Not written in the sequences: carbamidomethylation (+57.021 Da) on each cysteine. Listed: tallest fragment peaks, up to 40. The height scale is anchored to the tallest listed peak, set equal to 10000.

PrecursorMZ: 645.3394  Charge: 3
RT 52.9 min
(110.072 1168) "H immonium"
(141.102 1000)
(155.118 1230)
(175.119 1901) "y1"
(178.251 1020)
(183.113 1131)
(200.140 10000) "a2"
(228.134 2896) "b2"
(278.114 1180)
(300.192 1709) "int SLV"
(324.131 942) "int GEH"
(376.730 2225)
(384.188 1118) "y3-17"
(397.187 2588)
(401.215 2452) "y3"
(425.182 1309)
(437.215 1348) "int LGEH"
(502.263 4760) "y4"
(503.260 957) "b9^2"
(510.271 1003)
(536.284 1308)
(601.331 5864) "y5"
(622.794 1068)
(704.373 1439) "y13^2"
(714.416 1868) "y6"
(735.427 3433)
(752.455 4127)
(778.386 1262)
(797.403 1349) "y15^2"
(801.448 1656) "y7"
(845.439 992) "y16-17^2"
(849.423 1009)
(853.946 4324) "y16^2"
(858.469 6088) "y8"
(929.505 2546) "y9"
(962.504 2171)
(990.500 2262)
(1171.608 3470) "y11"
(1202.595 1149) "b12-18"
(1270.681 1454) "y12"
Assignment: NILGEHVNQAGSLVTPER, 0.99
PTMs: none; Chemical formula: C82H136N26O28; Calculated mass: 1933.0017 Da; Precursor error: -2.8 ppm; Share of listed intensity explained: 68%; Bond coverage: 13 of 17; Observed mass: 1932.996 Da

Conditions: The sample was obtained from Moorella thermoacetica ATCC 39073. Experimental condition: strain: ATCC 39073. Peptides were produced with trypsin as the protease. Fragment spectra were generated by HCD and measured on Orbitrap Fusion Lumos.